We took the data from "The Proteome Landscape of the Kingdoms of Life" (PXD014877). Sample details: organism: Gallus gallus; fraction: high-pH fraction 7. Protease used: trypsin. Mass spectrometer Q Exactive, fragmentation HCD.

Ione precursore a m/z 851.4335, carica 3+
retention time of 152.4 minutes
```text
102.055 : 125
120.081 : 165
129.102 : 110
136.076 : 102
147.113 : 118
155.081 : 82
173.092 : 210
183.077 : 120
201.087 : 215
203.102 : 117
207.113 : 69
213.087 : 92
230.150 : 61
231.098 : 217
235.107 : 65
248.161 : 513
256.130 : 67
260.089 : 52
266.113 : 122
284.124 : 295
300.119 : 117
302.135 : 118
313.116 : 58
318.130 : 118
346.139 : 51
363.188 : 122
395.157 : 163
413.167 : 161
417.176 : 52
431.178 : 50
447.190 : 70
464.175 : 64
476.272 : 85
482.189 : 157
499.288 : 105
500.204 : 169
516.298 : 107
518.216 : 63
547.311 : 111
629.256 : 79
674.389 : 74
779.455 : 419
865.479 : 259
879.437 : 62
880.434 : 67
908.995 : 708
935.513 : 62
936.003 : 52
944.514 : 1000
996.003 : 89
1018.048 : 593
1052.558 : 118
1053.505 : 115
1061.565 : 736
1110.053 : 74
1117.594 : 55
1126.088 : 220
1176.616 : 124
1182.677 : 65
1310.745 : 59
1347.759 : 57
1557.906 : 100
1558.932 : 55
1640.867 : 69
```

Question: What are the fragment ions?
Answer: 147.113 (y1), 248.161 (y2), 363.188 (y3), 476.272 (y4), 547.311 (y5), 1347.759 (y12), 674.389 (y12^2+), 1557.906 (y14), 779.455 (y14^2+), 865.479 (y15^2+), 908.995 (y16^2+), 944.514 (y17^2+), 1018.048 (y18^2+), 1061.565 (y19^2+), 1126.088 (y20^2+), 1176.616 (y21^2+), 201.087 (b2), 302.135 (b3), 431.178 (b4), 518.216 (b5), 129.102 (y1-H2O), 230.150 (y2-H2O), 935.513 (y17-H2O^2+), 936.003 (y17-NH3^2+), 1052.558 (y19-H2O^2+), 183.077 (b2-H2O), 284.124 (b3-H2O), 413.167 (b4-H2O), 500.204 (b5-H2O), 102.055 (a1), 173.092 (a2), 203.102 (internal-TE-CO), 207.113 (internal-SF-CO), 213.087 (internal-TE-H2O), 231.098 (internal-TE), 235.107 (internal-SF), 260.089 (internal-SD(+57.02)), 300.119 (internal-TES-H2O), 318.130 (internal-TES), 516.298 (internal-YRPV), 120.081 (imm. F), 136.076 (imm. Y)

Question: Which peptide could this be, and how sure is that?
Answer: EATESFASD(+57.02)PITYRPVAIALDTK
Posterior probability: 0.90
Other possibilities: none found